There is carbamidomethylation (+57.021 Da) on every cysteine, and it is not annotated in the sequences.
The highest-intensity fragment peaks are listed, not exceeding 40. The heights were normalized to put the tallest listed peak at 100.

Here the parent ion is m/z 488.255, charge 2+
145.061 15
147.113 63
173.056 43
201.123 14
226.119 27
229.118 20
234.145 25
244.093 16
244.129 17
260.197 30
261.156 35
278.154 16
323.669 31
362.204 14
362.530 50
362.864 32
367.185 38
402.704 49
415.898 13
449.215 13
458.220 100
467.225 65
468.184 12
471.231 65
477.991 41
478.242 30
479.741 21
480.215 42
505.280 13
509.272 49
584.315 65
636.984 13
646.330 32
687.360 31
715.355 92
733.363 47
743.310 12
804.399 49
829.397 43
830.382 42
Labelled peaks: 147.113 y_1, 261.156 y_2, 505.280 y_4, 471.231 b_5, 584.315 b_6, 715.355 b_7, 829.397 b_8, 244.129 y_2-17, 687.360 a_7, 479.741 precursor-17(2+), 244.093 internal GAD
Matches: {"ARGADLMNK": "99%"}
Elemental formula: C39H70N14O13S | Backbone bonds with an ion: 4 of 8 | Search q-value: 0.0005 | Residues the ladder does not order: A1-D5

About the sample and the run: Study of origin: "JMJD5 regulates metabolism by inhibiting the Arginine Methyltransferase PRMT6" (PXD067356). Species listed for the study: Homo sapiens and Mus musculus. Recorded for this sample: genotype: JMJD5 wild type. The digesting enzyme was trypsin. The measurements used Orbitrap Fusion Lumos as the mass spectrometer and HCD for fragmentation.